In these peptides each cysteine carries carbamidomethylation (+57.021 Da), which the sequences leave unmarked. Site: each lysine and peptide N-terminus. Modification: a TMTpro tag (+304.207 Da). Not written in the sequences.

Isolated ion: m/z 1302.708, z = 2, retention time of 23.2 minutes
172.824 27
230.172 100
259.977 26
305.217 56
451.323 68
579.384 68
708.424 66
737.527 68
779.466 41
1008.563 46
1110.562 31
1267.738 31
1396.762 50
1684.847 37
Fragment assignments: y1 451.323, y3 579.384, y4 708.424, y5 779.466, y8 1008.563, b1 737.527, b7 1267.738, b8 1396.762, tag ion 305.217
Likeliest peptide: KESGEGAEAEGATAEGAK [probable]
PTMs: only the fixed ones | Matched intensity: 69% | Protein: Myristoylated alanine-rich C-kinase substrate (Marcks, P26645) | Protein positions: 169-186 | Taxon: Mus musculus | Precursor neutral mass: 2603.401 Da

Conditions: The sample was sourced from Mus musculus. The sample: material: medial prefrontal cortex. The protease here was trypsin. These spectra were measured on Orbitrap Fusion Lumos.